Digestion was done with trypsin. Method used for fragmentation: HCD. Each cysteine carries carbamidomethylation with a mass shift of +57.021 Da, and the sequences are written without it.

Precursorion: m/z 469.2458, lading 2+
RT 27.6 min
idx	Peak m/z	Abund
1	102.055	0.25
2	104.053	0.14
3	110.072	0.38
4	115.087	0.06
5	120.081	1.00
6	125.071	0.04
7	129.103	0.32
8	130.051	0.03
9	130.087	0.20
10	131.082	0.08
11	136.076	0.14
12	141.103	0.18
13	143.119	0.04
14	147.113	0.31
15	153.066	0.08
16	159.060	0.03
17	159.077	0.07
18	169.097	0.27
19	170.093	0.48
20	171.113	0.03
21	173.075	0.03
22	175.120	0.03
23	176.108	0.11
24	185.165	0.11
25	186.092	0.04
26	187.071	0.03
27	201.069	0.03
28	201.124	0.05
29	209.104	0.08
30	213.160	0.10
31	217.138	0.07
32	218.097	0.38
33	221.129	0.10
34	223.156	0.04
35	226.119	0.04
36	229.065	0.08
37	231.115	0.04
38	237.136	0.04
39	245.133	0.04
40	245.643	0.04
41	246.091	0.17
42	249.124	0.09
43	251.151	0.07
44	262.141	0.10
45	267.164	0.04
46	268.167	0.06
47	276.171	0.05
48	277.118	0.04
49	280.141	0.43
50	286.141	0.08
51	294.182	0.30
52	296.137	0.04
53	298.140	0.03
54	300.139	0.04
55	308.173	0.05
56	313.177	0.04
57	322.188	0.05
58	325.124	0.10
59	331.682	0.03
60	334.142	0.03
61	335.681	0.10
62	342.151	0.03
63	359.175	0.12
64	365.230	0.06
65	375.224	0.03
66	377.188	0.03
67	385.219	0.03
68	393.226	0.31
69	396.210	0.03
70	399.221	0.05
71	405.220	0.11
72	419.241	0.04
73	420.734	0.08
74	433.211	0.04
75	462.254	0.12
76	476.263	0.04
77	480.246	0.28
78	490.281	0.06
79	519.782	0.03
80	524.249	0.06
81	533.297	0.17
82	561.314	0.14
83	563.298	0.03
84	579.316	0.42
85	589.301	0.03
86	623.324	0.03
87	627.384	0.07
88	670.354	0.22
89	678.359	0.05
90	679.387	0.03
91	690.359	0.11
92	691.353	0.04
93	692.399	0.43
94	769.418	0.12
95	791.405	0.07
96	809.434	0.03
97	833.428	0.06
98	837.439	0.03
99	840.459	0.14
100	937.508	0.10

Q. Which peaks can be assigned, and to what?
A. immonium F (120.081) | y6 (692.399) | y5 (579.316) | a2 (218.097) | y1-H2O (129.103) | y1 (147.113) | y2 (294.182) | y4 (480.246) | immonium E (102.055) | y1-NH3 (130.087) | b2 (246.091) | immonium M (104.053) | b3 (359.175) | b2-NH3 (229.065) | int VGE (286.141) | int LVGE (399.221) | y2-H2O (276.171) | int VGEF (433.211) | b3-NH3 (342.151) | int GEF (334.142)

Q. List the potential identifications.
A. NMLVGEFK - 0.98

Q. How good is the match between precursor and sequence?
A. Expected m/z 469.2442; deviation +3.4 ppm.